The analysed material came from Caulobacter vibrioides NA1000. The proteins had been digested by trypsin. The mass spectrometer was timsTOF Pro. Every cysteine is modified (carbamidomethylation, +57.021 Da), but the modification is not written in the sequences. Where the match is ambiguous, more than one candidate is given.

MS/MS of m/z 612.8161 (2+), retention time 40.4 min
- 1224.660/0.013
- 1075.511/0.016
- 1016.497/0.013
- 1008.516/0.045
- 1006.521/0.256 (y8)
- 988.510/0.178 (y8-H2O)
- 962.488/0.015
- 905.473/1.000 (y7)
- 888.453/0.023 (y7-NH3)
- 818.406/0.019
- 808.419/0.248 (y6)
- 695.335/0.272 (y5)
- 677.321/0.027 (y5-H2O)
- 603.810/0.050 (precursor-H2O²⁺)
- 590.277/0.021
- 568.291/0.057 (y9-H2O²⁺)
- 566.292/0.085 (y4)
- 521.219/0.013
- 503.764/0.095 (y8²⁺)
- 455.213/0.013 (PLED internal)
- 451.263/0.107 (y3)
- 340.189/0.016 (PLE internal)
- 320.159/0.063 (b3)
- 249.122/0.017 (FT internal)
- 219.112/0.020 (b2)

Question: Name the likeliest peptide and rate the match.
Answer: AFTPLEDYLR
Estimated confidence: confident, 99%
Other possibilities: none in contention